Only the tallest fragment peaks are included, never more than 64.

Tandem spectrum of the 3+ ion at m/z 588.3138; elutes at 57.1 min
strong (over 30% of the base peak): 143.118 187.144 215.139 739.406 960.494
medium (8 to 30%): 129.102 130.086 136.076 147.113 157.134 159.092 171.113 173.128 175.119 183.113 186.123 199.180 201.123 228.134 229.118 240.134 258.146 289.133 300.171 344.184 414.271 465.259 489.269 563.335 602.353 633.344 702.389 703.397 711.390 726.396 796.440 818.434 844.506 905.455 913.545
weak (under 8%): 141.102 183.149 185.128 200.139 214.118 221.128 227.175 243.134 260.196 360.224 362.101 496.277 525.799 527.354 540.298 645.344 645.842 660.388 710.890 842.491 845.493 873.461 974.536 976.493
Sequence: N[+0.9840]GIGIQEHASIDLPGIK (90%)
Calculated mass: 1761.9261 Da
Intensity explained: 20%
Bonds covered: 8 of 16
From protein: DNA damage-binding protein 1 (PSYICH_LOCUS14499, A0A9P0GG15)
Location: 392-408
Organism: Psylliodes chrysocephalus
Observed mass: 1761.920 Da
Peak labels: y14^2 739.406, y1 147.113, y1-H2O 129.102, y4 414.271, y1-NH3 130.086, a3 258.146, y2 260.196, y12-NH3^2 645.842, y10^2 525.799, y12-H2O^2 645.344, y8 842.491, y13^2 710.890, y5 527.354

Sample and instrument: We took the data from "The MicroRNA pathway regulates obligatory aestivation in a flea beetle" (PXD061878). The sample derives from Psylliodes chrysocephalus. Peptides were generated by digestion with trypsin. These are HCD spectra acquired on Q Exactive.